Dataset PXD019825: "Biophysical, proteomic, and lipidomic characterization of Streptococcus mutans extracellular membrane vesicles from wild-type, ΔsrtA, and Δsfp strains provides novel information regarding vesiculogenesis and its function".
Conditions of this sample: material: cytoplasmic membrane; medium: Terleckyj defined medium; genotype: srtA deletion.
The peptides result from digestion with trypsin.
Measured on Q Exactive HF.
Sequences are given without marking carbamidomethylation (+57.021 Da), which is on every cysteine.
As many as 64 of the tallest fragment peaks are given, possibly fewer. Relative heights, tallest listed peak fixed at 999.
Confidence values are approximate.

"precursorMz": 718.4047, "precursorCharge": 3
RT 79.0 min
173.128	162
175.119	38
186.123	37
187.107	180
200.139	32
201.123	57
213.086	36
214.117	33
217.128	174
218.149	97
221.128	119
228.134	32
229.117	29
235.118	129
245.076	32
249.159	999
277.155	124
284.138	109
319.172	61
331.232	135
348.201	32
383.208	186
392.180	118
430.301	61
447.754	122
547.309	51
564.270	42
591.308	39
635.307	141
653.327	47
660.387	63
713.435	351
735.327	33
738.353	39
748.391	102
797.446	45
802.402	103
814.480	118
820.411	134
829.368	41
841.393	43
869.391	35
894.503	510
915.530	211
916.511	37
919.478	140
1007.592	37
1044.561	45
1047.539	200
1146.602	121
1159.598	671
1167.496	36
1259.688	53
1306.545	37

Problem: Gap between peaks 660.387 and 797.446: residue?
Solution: Taking the difference yields 137.059, in agreement with histidine (H), residue mass 137.059.

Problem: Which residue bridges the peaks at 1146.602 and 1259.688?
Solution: The difference is 113.086, which corresponds to leucine or isoleucine (L/I), residue mass 113.084.

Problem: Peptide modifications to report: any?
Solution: No, none.

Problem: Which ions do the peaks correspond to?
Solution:
- 331.23: y3 +ALK
- 547.31: y5 +TD
- 660.39: y6 +I
- 797.45: y7 +H
- 894.50: y8 +P
- 447.75: y8(2+)
- 1007.59: y9 +I
- 186.12: b2 +KG
- 591.31: b5 +EYL
- 820.41: b8 +GAT
- 919.48: b9 +V
- 1047.54: b10 +Q
- 1146.60: b11 +V
- 1259.69: b12 +I
- 802.40: b8-H2O
- 348.20: int(IPH)
- 564.27: int(PHITD)
- 635.31: int(PHITDA)

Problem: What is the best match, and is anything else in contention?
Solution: KGEYLGATVQVIPHITDALK
Conf.: probable, 95%
Probable co-eluting peptide: YIDETTPWVLAK/2 at m/z 718.38, with y2 218.15, b2 277.16, b3 392.18, y4 430.30, y7 814.48, y9 1044.56, y10 1159.60